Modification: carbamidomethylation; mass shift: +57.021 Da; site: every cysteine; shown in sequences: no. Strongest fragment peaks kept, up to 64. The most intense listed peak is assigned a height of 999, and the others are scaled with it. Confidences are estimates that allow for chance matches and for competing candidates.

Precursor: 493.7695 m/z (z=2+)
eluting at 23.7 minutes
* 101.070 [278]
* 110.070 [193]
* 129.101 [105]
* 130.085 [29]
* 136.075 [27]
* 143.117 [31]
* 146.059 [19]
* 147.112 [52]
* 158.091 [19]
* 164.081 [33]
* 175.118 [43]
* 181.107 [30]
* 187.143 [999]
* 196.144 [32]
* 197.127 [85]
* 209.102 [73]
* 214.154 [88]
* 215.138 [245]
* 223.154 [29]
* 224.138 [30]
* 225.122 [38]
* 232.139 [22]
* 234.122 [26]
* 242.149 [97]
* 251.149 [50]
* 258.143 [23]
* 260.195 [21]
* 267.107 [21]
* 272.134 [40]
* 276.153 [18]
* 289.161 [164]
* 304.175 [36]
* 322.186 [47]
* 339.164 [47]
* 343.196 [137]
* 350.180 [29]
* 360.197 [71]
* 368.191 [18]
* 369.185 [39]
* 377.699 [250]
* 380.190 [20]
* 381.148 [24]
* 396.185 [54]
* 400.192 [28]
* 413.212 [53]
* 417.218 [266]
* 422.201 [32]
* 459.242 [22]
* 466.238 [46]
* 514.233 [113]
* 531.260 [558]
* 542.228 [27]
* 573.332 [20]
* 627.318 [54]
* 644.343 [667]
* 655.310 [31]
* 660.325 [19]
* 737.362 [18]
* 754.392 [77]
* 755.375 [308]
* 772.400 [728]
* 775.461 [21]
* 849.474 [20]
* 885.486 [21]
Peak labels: y1 +R 175.12 | y2 +G 232.14 | y3 +G 289.16 | y4 +A 360.20 | y5 +G 417.22 | y6 +N 531.26 | y7 +L 644.34 | y8 +Q 772.40 | y9 +L 885.49 | b2 +TL 215.14 | b3 +Q 343.20 | y1-17 158.09 | y3-17 272.13 | y5-17 400.19 | y6-17 514.23 | y7-17 627.32 | y8-17 755.38 | b2-18 197.13 | a2 187.14 | internal LQ-28 214.15 | internal LQ 242.15 | internal QLNG 413.21 | imm. Q 101.07
Possible peptides:
1. TLQLNGAGGR (0.99)
Formula: C40H71N15O14
Calculated mass: 985.5305 Da
Explained intensity: 74%
Cleavages seen: 9 of 9
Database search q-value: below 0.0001
Organism: Flavobacterium johnsoniae
Measured neutral mass: 985.524 Da
Stretches of unproven order: none

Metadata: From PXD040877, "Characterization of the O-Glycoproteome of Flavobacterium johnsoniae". In terms of species, the sample is from Flavobacterium johnsoniae UW101. Conditions of this sample: strain: UW101; material: soluble fraction; extract: SDS-PAGE gel bands, trypsin digest. Proteolysis was carried out with trypsin. Measurements were performed with Orbitrap Fusion Lumos as the instrument.